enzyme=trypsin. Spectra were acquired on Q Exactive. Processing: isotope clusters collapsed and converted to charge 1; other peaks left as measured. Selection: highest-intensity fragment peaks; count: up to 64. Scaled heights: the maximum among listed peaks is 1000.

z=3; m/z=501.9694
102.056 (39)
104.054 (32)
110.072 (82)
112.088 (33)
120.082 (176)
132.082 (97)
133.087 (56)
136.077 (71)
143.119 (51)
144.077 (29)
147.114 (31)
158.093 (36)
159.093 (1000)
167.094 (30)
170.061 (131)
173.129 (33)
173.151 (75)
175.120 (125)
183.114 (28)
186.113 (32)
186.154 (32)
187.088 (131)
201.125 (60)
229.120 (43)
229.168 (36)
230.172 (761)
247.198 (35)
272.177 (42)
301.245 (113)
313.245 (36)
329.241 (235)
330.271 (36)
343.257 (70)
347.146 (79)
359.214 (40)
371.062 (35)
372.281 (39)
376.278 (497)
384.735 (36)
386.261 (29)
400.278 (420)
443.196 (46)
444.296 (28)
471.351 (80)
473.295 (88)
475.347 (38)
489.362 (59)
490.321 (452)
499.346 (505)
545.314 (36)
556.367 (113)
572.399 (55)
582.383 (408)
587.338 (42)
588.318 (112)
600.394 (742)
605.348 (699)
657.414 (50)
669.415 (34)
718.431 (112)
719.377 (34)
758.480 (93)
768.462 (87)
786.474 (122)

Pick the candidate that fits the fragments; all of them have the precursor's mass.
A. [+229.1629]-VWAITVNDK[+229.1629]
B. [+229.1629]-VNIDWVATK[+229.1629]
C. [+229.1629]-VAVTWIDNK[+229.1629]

Best fit: C
How many b and y ions match? 3 for A, 3 for B and 9 for C.

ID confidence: very high, 99%
Fragment annotation:
- W immonium, 159.093
- int. VT-28, 173.129
- int. VT-18, 183.114
- int. VT, 201.125
- int. ID, 229.120
- tag ion, 230.172
- a1, 301.245
- b1, 329.241
- a2, 372.281
- y1, 376.278
- b2, 400.278
- a3, 471.351
- y2-17, 473.295
- y2, 490.321
- b3, 499.346
- a4, 572.399
- b4-18, 582.383
- y3-18, 587.338
- y3-17, 588.318
- b4, 600.394
- y3, 605.348
- y4, 718.431
- a5, 758.480
- b5-18, 768.462
- b5, 786.474